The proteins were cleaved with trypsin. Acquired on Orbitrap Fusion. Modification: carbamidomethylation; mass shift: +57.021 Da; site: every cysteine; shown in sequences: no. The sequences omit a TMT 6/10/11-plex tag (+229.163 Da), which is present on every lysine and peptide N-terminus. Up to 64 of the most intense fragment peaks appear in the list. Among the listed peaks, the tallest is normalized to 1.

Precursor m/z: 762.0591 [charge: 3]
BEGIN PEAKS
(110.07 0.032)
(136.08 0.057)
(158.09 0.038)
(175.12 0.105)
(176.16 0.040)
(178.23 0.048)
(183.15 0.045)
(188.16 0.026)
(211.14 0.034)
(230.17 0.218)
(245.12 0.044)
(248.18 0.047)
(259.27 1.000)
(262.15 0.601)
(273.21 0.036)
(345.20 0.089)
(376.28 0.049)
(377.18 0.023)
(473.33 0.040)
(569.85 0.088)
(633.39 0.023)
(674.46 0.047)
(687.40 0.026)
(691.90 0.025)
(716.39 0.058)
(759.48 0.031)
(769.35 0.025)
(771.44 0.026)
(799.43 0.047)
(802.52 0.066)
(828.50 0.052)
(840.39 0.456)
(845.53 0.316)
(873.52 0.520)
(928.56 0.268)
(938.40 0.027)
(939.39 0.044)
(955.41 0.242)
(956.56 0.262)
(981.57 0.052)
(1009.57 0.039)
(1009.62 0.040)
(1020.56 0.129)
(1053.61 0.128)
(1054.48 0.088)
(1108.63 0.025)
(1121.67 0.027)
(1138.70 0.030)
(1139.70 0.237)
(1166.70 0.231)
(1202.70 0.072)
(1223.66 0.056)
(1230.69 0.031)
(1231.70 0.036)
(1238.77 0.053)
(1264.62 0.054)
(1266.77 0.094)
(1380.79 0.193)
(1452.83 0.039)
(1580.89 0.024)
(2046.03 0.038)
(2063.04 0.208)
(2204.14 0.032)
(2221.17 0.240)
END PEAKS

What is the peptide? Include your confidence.
1) DKGNM[Oxidation]PLVN[Deamidated]AQTYDSR 0.99

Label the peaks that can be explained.
136.08 Y immonium; 158.09 y1-NH3; 175.12 y1; 230.17 tag ion; 245.12 y2-NH3; 262.15 y2; 345.20 b1; 377.18 y3; 674.46 a2; 759.48 b3; 769.35 y6; 840.39 y7; 845.53 a4; 873.52 b4; 955.41 y8; 956.56 b5-CH4SO; 1020.56 b5; 1053.61 b6-CH4SO; 1054.48 y9; 1166.70 b7-CH4SO; 1202.70 a7; 1230.69 b7; 1231.70 b7 M+1; 1264.62 y11; 1380.79 b9-CH4SO

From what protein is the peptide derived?
Uncharacterized protein YhbB (yhbB, O31589), residues 266 to 281.